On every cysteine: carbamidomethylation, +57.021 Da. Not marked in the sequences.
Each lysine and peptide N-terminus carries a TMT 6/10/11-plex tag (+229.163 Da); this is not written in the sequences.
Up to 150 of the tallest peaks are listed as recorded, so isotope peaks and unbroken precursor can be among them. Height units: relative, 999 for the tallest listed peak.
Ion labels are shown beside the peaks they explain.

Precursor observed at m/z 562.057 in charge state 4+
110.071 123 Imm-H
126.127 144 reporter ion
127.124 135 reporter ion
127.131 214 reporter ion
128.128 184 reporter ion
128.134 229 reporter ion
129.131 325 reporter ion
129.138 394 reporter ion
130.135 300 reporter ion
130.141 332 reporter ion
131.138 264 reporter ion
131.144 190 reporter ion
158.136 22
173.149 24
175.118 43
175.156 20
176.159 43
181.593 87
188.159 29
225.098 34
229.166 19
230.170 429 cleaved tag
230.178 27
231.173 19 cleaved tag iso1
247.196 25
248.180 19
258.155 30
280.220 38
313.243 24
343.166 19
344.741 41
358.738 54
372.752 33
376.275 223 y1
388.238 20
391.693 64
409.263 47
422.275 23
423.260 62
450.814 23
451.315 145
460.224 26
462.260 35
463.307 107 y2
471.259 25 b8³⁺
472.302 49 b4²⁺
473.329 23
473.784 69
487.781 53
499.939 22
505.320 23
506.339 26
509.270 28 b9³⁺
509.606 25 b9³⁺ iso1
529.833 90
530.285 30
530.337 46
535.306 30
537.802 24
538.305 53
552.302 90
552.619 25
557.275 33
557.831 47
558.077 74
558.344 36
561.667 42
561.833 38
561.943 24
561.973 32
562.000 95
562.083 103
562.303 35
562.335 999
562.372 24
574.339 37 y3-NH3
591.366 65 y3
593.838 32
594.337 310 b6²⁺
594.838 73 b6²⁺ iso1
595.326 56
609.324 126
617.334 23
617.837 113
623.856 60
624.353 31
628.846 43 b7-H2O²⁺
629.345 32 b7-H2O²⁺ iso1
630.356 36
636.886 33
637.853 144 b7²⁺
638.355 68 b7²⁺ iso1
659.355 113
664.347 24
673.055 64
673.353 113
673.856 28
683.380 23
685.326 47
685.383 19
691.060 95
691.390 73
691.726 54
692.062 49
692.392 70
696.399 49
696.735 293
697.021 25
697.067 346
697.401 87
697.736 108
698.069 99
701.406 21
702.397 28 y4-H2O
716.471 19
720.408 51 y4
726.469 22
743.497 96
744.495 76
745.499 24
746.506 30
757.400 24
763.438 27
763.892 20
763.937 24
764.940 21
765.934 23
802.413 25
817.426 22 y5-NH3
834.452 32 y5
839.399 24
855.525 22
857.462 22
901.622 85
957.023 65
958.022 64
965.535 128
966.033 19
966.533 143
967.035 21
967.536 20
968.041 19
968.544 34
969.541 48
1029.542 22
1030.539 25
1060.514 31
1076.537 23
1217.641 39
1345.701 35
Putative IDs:
#1 LKNEEDSHNEQSK, very high
PTMs: only the fixed ones | Calculated mass: 2244.1955 Da | Measured neutral mass: 2244.199 Da

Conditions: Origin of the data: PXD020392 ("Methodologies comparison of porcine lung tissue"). The biological material was derived from Sus scrofa domesticus. Sample conditions: material: lung tissue; tmt mix: control and hydrogen sulfide inhalation lung samples; fraction: fraction 4. The protein sample was treated with trypsin for digestion. How were the spectra acquired? On Orbitrap Fusion Lumos, using HCD.